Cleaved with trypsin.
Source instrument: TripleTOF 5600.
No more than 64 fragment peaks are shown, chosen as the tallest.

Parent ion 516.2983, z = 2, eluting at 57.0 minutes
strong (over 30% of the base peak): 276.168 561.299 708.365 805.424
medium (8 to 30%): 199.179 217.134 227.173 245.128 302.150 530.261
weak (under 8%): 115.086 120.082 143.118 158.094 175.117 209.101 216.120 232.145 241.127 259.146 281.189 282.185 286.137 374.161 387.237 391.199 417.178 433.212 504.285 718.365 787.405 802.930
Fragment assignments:
mz,ion
175.12,y1 +R
276.17,y2 +T
391.20,y3 +D
504.29,y4 +I
561.30,y5 +G
708.37,y6 +F
805.42,y7 +P
227.17,b2 +IL
158.09,y1-17
374.16,y3-17
787.41,y7-18
199.18,a2
217.13,int(PF-28)
245.13,int(PF)
302.15,int(PFG)
433.21,int(FGID)
530.26,int(PFGID)
120.08,immonium F
Ranking: {"ILPFGIDTR": "99%"}
Modifications: none; Elemental formula: C48H78N12O13; Monoisotopic mass: 1030.5811 Da; Backbone bonds with an ion: 7 of 8; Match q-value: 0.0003; Measured neutral mass: 1030.582 Da; Order not fixed by the main ion series: none